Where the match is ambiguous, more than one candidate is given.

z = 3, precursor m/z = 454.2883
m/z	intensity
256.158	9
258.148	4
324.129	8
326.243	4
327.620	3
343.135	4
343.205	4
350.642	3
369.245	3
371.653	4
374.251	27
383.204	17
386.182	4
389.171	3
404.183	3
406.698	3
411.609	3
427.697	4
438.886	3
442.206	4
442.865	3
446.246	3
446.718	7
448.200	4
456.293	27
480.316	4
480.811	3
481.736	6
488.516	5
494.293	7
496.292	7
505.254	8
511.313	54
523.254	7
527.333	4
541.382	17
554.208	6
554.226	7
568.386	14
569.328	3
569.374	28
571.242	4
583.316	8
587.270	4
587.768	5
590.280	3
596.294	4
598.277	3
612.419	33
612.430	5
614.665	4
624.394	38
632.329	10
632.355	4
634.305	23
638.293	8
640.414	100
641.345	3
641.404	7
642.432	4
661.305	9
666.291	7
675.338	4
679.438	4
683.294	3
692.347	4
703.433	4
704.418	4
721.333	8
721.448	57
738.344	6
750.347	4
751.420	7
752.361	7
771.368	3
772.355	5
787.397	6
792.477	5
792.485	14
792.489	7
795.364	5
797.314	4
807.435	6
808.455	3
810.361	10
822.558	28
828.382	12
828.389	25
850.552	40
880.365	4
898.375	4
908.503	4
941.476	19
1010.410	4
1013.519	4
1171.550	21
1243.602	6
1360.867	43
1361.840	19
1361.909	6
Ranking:
- SRVILAPLHAKR (99%)
Modified residues: none; Formula: C61H109N21O14; Calculated mass: 1359.8463 Da; Mass error: -2.4 ppm; Intensity explained: 46%; Bond coverage: 7 of 11; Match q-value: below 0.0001; Protein: DUF3467 domain-containing protein (D1631_16835, A0A3M7L7V4); Neutral mass: 1359.843 Da
Ions assigned: 256.16 y4^2, 326.24 internal VIL, 343.21 b3, 374.25 y3, 456.29 b4, 511.31 y4, 541.38 a5, 569.37 b5, 612.42 a6, 624.39 y5, 640.41 b6, 704.42 y6-17, 721.45 y6, 792.49 y7, 822.56 a8, 850.55 b8

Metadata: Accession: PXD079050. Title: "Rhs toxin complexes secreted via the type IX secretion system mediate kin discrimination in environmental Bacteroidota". The sample was prepared from Chryseobacterium nematophagum. Sample conditions: material: culture supernatant (secreted proteins); time: overnight culture; extract: TCA precipitation. Proteins were digested with trypsin. The instrument was timsTOF HT.